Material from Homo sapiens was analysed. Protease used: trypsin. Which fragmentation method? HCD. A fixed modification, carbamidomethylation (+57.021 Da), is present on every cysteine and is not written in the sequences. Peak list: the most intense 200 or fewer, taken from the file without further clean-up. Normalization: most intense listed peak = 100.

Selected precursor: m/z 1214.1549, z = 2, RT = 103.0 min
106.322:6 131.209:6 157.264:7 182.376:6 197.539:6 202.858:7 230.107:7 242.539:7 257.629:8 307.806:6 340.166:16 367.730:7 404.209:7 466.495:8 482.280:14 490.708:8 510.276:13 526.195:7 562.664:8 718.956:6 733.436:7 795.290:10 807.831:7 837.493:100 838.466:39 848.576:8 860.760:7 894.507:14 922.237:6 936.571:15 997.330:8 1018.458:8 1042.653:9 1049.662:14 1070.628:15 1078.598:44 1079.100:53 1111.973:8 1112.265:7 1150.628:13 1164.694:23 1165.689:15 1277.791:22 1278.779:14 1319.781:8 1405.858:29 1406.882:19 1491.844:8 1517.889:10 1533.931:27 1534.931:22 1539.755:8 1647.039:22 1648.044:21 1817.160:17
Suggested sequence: GDVPGGQGLLQQLDLVPAFSLFR (confidence 60%)
Observed mass: 2426.295 Da
Assignments: 1078.598 -> y20²⁺; 1079.100 -> y20²⁺ 13C